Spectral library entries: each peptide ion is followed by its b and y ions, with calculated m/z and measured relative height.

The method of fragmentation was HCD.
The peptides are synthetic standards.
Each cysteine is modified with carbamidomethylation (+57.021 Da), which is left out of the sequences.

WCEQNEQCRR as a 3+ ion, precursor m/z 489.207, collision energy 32
175.119|41 (y1) / 246.129|2 (y3(2+)) / 310.158|34 (y4(2+))
331.220|3 (y2) / 347.117|13 (b2) / 374.680|16 (y5(2+))
431.701|65 (y6(2+)) / 476.160|3 (b3) / 491.251|2 (y3)
495.730|160 (y7(2+)) / 560.252|452 (y8(2+)) / 619.309|7 (y4)
640.267|1000 (y9(2+)) / 748.352|2 (y5)

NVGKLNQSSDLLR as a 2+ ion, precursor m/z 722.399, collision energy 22
175.119|108 (y1) / 214.119|217 (b2) / 271.140|60 (b3)
288.203|40 (y2) / 399.235|143 (b4) / 401.287|232 (y3)
512.319|207 (b5) / 516.314|24 (y4) / 587.333|132 (y10(2+))
603.346|43 (y5) / 615.844|1000 (y11(2+)) / 665.378|163 (y12(2+))
690.378|189 (y6) / 754.421|75 (b7) / 818.437|118 (y7)
841.453|27 (b8) / 932.480|329 (y8) / 1043.512|134 (b10)
1045.564|430 (y9) / 1156.596|25 (b11) / 1173.659|40 (y10)
1230.680|207 (y11) / 1269.680|48 (b12)

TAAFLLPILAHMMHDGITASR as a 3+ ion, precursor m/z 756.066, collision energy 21
173.092|246 (b2) / 175.119|13 (y1) / 244.129|167 (b3)
391.198|108 (b4) / 504.282|145 (b5) / 604.341|21 (y6)
617.366|147 (b6) / 628.287|31 (y11(2+)) / 663.806|24 (y12(2+))
719.368|19 (y7) / 720.348|40 (y13(2+)) / 776.890|14 (y14(2+))
825.416|1000 (y15(2+)) / 881.958|445 (y16(2+)) / 938.500|291 (y17(2+))
1003.024|13 (b19(2+)) / 1012.034|213 (y18(2+)) / 1047.553|233 (y19(2+))

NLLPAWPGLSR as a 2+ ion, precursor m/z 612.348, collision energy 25
175.119|5 (y1) / 228.134|262 (b2) / 262.151|3 (y2)
341.218|406 (b3) / 358.198|7 (y6(2+)) / 432.257|2 (y4)
438.271|3 (b4) / 442.243|223 (y8(2+)) / 498.785|147 (y9(2+))
509.308|2 (b5) / 529.309|79 (y5) / 695.388|9 (b6)
715.389|30 (y6) / 786.426|21 (y7) / 883.478|1000 (y8)
996.562|77 (y9)